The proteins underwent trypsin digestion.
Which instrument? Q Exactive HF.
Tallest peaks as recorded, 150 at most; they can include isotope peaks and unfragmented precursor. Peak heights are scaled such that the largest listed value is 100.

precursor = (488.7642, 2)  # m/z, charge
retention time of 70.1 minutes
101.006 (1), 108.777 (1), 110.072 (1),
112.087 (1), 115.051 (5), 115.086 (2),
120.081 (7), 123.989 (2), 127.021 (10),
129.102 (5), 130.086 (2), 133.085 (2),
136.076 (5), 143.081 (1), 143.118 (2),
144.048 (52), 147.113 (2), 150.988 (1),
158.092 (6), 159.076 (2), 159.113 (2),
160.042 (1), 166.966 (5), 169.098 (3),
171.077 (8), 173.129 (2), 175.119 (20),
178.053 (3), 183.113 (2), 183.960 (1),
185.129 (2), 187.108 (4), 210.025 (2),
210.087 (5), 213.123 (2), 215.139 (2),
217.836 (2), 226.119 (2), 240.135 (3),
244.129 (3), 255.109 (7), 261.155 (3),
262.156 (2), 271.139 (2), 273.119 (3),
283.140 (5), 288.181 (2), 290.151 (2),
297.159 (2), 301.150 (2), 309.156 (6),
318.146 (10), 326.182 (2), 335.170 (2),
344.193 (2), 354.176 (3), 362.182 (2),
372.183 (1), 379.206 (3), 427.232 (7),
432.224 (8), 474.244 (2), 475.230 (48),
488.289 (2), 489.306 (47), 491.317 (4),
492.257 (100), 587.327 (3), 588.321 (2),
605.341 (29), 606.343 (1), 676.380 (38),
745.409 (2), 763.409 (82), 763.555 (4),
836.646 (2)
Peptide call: GGVSAIP[+15.9949]GFR 0.90
Monoisotopic mass: 975.5138 Da
Error: +0.1 ppm
Explained intensity: 63%
Bond coverage: 7 of 9
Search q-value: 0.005
Precursor neutral mass: 975.514 Da
Order taken from the database: G8-F9
Peak assignments: imm R-NH3 = 112.087, b2 = 115.051, imm F = 120.081, internal P[+15.9949]G-CO = 143.081, y1-NH3 = 158.092, internal SA = 159.076, internal VS-CO = 159.113, internal VS-H2O = 169.098, internal P[+15.9949]G = 171.077, y1 = 175.119, internal AI = 185.129, internal VS = 187.108, internal GVS-H2O = 226.119, internal GVS = 244.129, b4-H2O = 283.140, b4 = 301.150, internal P[+15.9949]GF = 318.146, a5 = 344.193, b5-H2O = 354.176, y3-NH3 = 362.182, b5 = 372.183, y3 = 379.206, y4-H2O = 474.244, y4-NH3 = 475.230, y4 = 492.257, y5-NH3 = 588.321, y5 = 605.341, y5 iso1 = 606.343, y6 = 676.380, y7-H2O = 745.409, y7 = 763.409